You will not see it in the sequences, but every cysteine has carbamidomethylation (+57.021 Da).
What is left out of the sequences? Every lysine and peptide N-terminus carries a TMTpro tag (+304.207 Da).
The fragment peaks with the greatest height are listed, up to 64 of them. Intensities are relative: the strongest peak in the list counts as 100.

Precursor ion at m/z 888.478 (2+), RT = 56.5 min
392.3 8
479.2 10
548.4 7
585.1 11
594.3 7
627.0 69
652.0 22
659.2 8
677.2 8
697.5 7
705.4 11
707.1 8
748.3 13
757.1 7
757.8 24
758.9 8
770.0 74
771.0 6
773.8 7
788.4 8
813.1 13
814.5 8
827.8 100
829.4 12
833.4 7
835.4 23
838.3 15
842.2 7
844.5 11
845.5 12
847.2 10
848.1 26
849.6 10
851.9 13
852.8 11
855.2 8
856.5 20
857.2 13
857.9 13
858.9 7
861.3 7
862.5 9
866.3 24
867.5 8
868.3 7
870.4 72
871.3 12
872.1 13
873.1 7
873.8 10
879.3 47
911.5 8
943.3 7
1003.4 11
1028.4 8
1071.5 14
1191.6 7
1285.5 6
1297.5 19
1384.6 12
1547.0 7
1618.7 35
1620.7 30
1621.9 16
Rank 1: SSPEGAAVVQEELR [0.90]
PTMs: only the fixed ones
Formula: C69[13C]7H127N19[15N]2O27
Calculated monoisotopic mass: 1774.9386 Da
Backbone bonds with an ion: 5 of 13
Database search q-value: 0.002
Source protein: Nesprin-3 (SYNE3, Q6ZMZ3)
Protein positions: 718-731
Taxon: Homo sapiens
Residues the ladder does not order: P3-E4, G5-A6, A7-V8, V9-R14
Interpreted peaks:
* 392.3 = b1
* 479.2 = b2
* 548.4 = a3
* 677.2 = a4
* 705.4 = b4
* 833.4 = b6
* 879.3 = parent-H2O 2+
* 943.3 = y8
* 1003.4 = b8
* 1071.5 = y10
* 1297.5 = y12
* 1384.6 = y13

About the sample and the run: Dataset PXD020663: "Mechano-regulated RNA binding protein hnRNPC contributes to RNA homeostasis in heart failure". The origin of the sample is Homo sapiens. Protein cleavage by trypsin. Instrument used: Orbitrap Fusion Lumos. Fragmentation used: CID. MS2 resolution: low (0.5 m/z tolerance).